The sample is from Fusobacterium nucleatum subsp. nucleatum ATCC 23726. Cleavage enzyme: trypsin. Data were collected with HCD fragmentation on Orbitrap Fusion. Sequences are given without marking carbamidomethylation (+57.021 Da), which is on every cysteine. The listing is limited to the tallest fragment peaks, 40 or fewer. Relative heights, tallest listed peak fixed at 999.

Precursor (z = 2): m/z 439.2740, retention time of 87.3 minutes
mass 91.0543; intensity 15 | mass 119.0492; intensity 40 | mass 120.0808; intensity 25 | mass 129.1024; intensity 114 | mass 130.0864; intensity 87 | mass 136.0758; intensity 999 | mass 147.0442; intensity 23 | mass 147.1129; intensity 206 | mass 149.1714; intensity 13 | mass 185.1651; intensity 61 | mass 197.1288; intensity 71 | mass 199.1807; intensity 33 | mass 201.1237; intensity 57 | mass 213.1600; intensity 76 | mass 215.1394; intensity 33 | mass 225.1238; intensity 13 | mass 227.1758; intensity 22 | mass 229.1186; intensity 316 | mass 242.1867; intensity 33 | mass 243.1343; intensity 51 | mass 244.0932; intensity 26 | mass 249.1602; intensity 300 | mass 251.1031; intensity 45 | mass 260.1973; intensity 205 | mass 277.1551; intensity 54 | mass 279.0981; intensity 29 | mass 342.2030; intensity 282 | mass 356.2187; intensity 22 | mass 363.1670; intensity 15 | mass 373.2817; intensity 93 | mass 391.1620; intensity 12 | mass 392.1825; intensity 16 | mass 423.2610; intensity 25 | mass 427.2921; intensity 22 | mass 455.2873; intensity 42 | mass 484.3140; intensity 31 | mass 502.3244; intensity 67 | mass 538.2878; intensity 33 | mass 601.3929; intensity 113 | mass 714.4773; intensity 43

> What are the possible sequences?
YLVELLK (near certain, 99%)

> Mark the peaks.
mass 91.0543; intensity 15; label n/a | mass 119.0492; intensity 40; label n/a | mass 120.0808; intensity 25; label n/a | mass 129.1024; intensity 114; label y1-H2O | mass 130.0864; intensity 87; label y1-NH3 | mass 136.0758; intensity 999; label imm(Y) | mass 147.0442; intensity 23; label n/a | mass 147.1129; intensity 206; label y1 | mass 149.1714; intensity 13; label n/a | mass 185.1651; intensity 61; label int. LV-CO | mass 197.1288; intensity 71; label n/a | mass 199.1807; intensity 33; label int. LL-CO | mass 201.1237; intensity 57; label int. VE-CO | mass 213.1600; intensity 76; label int. LV | mass 215.1394; intensity 33; label int. EL-CO | mass 225.1238; intensity 13; label int. EL-H2O | mass 227.1758; intensity 22; label int. LL | mass 229.1186; intensity 316; label int. VE | mass 242.1867; intensity 33; label y2-H2O | mass 243.1343; intensity 51; label int. EL | mass 244.0932; intensity 26; label n/a | mass 249.1602; intensity 300; label a2 | mass 251.1031; intensity 45; label n/a | mass 260.1973; intensity 205; label y2 | mass 277.1551; intensity 54; label b2 | mass 279.0981; intensity 29; label n/a | mass 342.2030; intensity 282; label int. LVE | mass 356.2187; intensity 22; label int. ELL | mass 363.1670; intensity 15; label n/a | mass 373.2817; intensity 93; label y3 | mass 391.1620; intensity 12; label n/a | mass 392.1825; intensity 16; label n/a | mass 423.2610; intensity 25; label n/a | mass 427.2921; intensity 22; label n/a | mass 455.2873; intensity 42; label int. LVEL | mass 484.3140; intensity 31; label y4-H2O | mass 502.3244; intensity 67; label y4 | mass 538.2878; intensity 33; label n/a | mass 601.3929; intensity 113; label y5 | mass 714.4773; intensity 43; label y6